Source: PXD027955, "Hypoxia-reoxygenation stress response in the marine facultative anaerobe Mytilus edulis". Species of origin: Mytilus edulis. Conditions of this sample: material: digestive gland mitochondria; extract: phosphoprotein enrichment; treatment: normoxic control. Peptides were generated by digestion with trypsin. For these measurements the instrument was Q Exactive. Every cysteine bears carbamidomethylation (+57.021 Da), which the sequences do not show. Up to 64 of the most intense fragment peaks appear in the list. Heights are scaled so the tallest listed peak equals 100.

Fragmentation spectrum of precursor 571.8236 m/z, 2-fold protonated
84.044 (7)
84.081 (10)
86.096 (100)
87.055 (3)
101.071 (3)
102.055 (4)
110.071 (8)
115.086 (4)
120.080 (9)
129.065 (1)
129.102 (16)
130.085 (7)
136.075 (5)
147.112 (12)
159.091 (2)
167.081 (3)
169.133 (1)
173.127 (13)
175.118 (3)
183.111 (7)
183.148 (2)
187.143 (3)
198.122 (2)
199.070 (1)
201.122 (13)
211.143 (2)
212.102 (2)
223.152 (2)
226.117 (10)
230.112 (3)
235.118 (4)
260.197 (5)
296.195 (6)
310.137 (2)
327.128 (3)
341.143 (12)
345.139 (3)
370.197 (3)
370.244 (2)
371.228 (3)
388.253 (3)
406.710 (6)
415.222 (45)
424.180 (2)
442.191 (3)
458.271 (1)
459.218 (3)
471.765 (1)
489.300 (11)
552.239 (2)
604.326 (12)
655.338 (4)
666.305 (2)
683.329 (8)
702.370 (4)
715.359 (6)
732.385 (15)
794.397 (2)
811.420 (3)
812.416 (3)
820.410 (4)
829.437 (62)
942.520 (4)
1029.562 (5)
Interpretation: LSLPQDTQLK (confidence 99%)
PTMs: none; Molecular formula: C50H87N13O17; Precursor mass error: -1.4 ppm; Bond coverage: 8 of 9; From protein: DLG1 (MEDL_20733, A0A8S3RHZ5); Location: 22-31; Taxon: Mytilus edulis; Measured neutral mass: 1141.633 Da; Order not fixed by the main ion series: L1-S2
Fragment assignments:
| m/z | ion |
|---|---|
| 147.112 | y1 |
| 260.197 | y2 |
| 388.253 | y3 |
| 489.300 | y4 |
| 604.326 | y5 |
| 732.385 | y6 |
| 829.437 | y7 |
| 415.222 | y7²⁺ |
| 942.520 | y8 |
| 471.765 | y8²⁺ |
| 201.122 | b2 |
| 129.102 | y1-H2O |
| 130.085 | y1-NH3 |
| 370.244 | y3-H2O |
| 371.228 | y3-NH3 |
| 715.359 | y6-NH3 |
| 811.420 | y7-H2O |
| 812.416 | y7-NH3 |
| 406.710 | y7-NH3²⁺ |
| 183.111 | b2-H2O |
| 296.195 | b3-H2O |
| 173.127 | a2 |
| 183.148 | internal-LP-CO |
| 198.122 | internal-PQ-CO |
| 211.143 | internal-LP |
| 212.102 | internal-TQ-H2O |
| 226.117 | internal-PQ |
| 230.112 | internal-TQ |
| 327.128 | internal-QDT-H2O |
| 341.143 | internal-PQD |
| 345.139 | internal-QDT |
| 442.191 | internal-PQDT |
| 683.329 | internal-PQDTQL |
| 84.044 | imm. Q-NH3 |
| 84.081 | imm. K-NH3 |
| 86.096 | imm. L/I |
| 101.071 | imm. Q |